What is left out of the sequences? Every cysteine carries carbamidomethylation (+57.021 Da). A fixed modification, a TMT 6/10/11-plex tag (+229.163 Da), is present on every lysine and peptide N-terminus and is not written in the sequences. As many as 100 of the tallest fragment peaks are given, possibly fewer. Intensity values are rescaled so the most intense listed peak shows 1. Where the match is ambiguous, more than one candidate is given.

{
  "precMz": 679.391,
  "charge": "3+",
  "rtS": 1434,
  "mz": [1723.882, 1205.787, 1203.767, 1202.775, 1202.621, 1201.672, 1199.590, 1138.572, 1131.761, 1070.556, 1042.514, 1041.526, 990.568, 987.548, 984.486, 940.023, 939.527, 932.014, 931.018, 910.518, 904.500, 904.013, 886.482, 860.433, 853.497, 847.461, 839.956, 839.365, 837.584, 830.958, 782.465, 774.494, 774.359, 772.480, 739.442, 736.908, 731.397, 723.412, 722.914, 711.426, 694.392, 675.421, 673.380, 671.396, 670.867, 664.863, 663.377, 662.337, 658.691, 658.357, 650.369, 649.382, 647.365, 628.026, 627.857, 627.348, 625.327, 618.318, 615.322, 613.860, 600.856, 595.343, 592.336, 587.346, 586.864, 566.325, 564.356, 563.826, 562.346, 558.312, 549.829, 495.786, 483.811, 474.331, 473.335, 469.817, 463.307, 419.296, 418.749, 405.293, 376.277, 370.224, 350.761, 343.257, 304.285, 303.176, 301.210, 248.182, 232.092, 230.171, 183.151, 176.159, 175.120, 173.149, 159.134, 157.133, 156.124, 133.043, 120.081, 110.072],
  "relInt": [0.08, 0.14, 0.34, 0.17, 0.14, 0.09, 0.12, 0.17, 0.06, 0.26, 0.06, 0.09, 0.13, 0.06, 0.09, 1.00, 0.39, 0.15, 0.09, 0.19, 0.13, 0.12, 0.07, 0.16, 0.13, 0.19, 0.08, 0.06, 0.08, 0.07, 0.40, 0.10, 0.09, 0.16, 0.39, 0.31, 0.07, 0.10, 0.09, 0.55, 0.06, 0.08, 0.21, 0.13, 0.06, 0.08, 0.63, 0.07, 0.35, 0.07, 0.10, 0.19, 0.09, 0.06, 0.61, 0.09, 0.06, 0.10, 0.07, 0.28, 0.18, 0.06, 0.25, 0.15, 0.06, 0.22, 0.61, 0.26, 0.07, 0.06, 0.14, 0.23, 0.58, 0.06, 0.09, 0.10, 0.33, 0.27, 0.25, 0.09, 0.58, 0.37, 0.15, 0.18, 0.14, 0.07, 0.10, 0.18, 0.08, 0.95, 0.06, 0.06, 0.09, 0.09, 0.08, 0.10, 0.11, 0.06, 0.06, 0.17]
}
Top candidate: LKHECGAAFTSK 99%
Formula: C82[13C]12H153N20[15N]3O24S | Theoretical neutral mass: 2035.1493 Da | Explained intensity: 45% | Bond coverage: 11 of 11 | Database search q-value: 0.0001
Peak assignments: immonium H at 110.072, immonium F at 120.081, immonium C(cam) at 133.043, whole tag at 230.171, b1 at 343.257, b2^2+ at 350.761, y1 at 376.277, b3^2+ at 419.296, y2 at 463.307, b4^2+ at 483.811, b5^2+ at 563.826, y3 at 564.356, b6^2+ at 592.336, b7^2+ at 627.857, b8^2+ at 663.377, precursor-18^3+ at 673.380, y4-17 at 694.392, y4 at 711.426, b9^2+ at 736.908, y5 at 782.465, b11^2+ at 830.958, b3 at 837.584, y11^2+ at 847.461, y6 at 853.497, y7 at 910.518, y8 at 1070.556, y9 at 1199.590

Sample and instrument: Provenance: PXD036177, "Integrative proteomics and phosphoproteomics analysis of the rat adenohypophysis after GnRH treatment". Sample origin: Rattus norvegicus. The study asks how gonadotropin-releasing hormone (GnRH) stimulation changes protein abundance and protein phosphorylation in the rat adenohypophysis, in relation to FSH synthesis and secretion. Male rats received a GnRH analog (gonadorelin) or served as negative controls, three pooled replicates per group. Samples were TMT-labelled, combined, fractionated by high-pH HPLC and analysed for the proteome and an IMAC-enriched phosphoproteome. Experimental condition: material: adenohypophysis; multiplexed conditions: negative control and GnRH (gonadorelin) treated. Digestion of the proteins employed trypsin. Acquired on Q Exactive HF with HCD.